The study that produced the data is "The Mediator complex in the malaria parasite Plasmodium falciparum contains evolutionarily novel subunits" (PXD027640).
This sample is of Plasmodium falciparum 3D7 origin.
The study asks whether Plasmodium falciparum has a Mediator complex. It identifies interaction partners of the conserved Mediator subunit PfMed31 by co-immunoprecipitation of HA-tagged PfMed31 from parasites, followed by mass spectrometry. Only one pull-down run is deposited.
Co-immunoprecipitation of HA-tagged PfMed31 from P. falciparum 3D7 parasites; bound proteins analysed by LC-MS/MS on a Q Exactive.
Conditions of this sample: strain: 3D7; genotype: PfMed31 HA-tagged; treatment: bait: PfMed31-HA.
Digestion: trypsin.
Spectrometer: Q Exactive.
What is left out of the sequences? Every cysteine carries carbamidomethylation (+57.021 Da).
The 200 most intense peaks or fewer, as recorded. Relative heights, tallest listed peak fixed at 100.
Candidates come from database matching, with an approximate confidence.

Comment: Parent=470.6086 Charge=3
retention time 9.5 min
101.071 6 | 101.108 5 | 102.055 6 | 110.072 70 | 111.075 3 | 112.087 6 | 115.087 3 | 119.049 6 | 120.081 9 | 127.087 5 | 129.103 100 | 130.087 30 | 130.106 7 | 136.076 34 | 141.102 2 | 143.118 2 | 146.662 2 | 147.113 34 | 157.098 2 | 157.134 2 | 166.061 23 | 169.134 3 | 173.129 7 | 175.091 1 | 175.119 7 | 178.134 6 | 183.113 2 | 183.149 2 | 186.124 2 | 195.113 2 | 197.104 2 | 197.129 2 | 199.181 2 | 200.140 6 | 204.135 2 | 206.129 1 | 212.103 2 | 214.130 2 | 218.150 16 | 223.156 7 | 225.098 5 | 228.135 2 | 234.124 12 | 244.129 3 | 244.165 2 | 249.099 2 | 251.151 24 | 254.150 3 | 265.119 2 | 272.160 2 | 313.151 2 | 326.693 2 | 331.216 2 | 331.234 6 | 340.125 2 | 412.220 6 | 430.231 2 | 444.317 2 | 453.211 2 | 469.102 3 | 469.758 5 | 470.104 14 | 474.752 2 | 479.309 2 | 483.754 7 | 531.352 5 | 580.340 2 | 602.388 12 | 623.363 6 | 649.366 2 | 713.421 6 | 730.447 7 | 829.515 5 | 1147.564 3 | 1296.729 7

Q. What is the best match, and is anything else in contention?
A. IHSDKVQASLLAK
ID confidence: almost certain, 99%

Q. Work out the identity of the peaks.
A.
m/z 129.103: y1-H2O
m/z 110.072: imm(H)
m/z 147.113: y1
m/z 130.087: y1-NH3
m/z 251.151: b2
m/z 218.150: y2
m/z 602.388: y6
m/z 223.156: a2
m/z 730.447: y7
m/z 1296.729: y12
m/z 483.754: b9^2+
m/z 130.106: y1-H2O isotope
m/z 101.071: imm(Q)
m/z 200.140: y2-H2O
m/z 713.421: y7-NH3
m/z 331.234: y3
m/z 531.352: y5
m/z 101.108: imm(K)
m/z 225.098: int. HS
m/z 829.515: y8
m/z 111.075: imm(H) isotope
m/z 254.150: int. ASL-H2O
m/z 244.129: int. DK
m/z 479.309: y9^2+
m/z 340.125: int. HSD
m/z 430.231: int. SDKV
m/z 474.752: b9-H2O^2+
m/z 197.104: int. HS-CO
m/z 444.317: y4
m/z 272.160: int. ASL
m/z 228.135: int. VQ
m/z 580.340: y11^2+
m/z 453.211: b4

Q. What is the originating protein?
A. Large ribosomal subunit protein uL4 (PF3D7_0507100, Q8I431), residues 293 to 305.